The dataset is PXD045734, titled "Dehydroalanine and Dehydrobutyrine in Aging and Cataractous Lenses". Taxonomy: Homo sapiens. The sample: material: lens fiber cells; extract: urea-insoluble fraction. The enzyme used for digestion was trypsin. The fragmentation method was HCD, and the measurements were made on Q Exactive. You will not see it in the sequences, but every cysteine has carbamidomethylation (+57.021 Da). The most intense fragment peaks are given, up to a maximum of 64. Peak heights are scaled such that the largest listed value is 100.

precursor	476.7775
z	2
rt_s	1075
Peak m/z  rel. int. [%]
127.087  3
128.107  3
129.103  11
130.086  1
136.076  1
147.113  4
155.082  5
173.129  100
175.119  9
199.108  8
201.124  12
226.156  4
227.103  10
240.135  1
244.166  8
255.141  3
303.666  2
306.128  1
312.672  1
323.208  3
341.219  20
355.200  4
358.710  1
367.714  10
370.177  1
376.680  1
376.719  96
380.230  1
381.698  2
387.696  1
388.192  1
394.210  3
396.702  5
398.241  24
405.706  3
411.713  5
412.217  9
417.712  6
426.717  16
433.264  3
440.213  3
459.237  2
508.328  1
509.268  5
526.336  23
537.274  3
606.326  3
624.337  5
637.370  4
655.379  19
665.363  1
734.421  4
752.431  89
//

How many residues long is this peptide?
9 residues long.

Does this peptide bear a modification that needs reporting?
Negative.

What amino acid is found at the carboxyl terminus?
Residue: lysine (K).

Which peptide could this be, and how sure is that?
{"SLPEKGPPK": "near certain, 99%"}

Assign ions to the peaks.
{"147.113": "y1", "244.166": "y2", "341.219": "y3", "398.241": "y4", "526.336": "y5", "655.379": "y6", "752.431": "y7", "376.719": "y7++", "433.264": "y8++", "201.124": "b2", "355.200": "b7++", "129.103": "y1-H2O", "130.086": "y1-NH3", "226.156": "y2-H2O", "323.208": "y3-H2O", "380.230": "y4-H2O", "637.370": "y6-H2O", "734.421": "y7-H2O", "367.714": "y7-H2O++", "173.129": "a2", "127.087": "int GP-CO", "155.082": "int GP", "199.108": "int PE-CO", "227.103": "int PE", "412.217": "int PEKG", "606.326": "int PEKGPP"}

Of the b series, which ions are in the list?
b2 and b7.